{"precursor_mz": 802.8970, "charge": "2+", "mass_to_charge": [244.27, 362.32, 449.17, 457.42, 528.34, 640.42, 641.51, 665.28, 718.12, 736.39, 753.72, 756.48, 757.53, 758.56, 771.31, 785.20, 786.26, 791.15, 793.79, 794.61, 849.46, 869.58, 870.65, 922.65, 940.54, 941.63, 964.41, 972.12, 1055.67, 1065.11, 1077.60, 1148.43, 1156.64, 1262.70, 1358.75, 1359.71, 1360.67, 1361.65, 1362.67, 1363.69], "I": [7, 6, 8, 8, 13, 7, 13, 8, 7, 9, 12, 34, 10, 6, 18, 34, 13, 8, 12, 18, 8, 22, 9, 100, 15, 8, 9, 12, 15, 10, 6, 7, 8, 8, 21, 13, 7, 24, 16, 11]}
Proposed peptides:
  VM(ox)DSTDALDLANVPK | 0.99
Mods: oxidation on M2
Molecular formula: C67H113N17O26S
Precursor mass error: +1.9 ppm
Intensity explained: 57%
Cleavages seen: 13 of 14
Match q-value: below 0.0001
Stretches of unproven order: P14-K15
Peak identities: 756.48 -> y7 | 1361.65 -> b13 | 869.58 -> y8 | 1358.75 -> y13 | 1362.67 -> b13 M+1 | 940.54 -> y9 | 1055.67 -> y10 | 528.34 -> y5 | 641.51 -> y6 | 1359.71 -> y13 M+1 | 793.79 -> parent-H2O²⁺ | 753.72 -> y14²⁺ | 757.53 -> y7 M+1 | 964.41 -> b9 | 736.39 -> b7 | 870.65 -> y8 M+1 | 449.17 -> b4 | 1156.64 -> y11 | 457.42 -> y4 | 849.46 -> b8 | 665.28 -> b6 | 941.63 -> y9 M+1 | 1262.70 -> b12 | 1148.43 -> b11 | 244.27 -> y2 | 362.32 -> b3 | 1077.60 -> b10

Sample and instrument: Species listed for the study: Bathymodiolus thermophilus and Bathymodiolus azoricus. Peptides were generated by digestion with trypsin. Fragment masses are of low resolution, good to about 0.5 m/z.